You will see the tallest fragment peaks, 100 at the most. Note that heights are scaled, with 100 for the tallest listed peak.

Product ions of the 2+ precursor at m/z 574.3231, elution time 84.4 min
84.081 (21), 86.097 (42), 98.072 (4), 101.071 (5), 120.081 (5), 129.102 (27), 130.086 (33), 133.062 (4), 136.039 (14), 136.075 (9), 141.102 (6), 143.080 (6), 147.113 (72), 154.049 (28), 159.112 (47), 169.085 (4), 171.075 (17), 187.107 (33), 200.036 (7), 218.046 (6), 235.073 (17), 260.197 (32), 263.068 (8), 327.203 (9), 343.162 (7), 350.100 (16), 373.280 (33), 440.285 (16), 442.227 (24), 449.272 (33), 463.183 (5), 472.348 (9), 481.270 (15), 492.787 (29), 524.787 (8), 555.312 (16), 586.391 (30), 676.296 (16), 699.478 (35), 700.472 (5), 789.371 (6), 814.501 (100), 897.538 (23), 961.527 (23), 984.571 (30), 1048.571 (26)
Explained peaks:
y1 +K: 147.113
y2 +I: 260.197
y3 +L: 373.280
y4 +V: 472.348
y5 +N: 586.391
y6 +L: 699.478
y7 +D: 814.501
y8 +M[Oxidation]: 961.527
y8^2: 481.270
y9 +S: 1048.571
y9^2: 524.787
b2 +VS: 187.107
b6: 676.296
y1-18: 129.102
y1-17: 130.086
y8-64: 897.538
y8-64^2: 449.272
y9-64: 984.571
y9-64^2: 492.787
a2: 159.112
int. SM[Oxidation]: 235.073
int. M[Oxidation]D: 263.068
int. LNV: 327.203
int. DLN: 343.162
int. SM[Oxidation]D: 350.100
int. LNVL: 440.285
int. DLNV: 442.227
int. SM[Oxidation]DL: 463.183
Imm-K-17: 84.081
Imm-L/I: 86.097
Ranked matches:
1. VSM[Oxidation]DLNVLIK, probability 99%
Modifications: oxidation on M3; Calculated mass: 1146.6318 Da; Precursor error: -0.2 ppm; Share of listed intensity explained: 85%; Backbone bonds with an ion: 9 of 9; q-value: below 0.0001

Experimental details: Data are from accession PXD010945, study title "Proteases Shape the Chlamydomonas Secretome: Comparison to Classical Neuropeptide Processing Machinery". The biological source of the sample is Chlamydomonas reinhardtii. Sample details: material: soluble secretome of mating gametes; extract: SDS-PAGE gel slice, tryptic digest. The protease here was trypsin. Acquired on Orbitrap Fusion.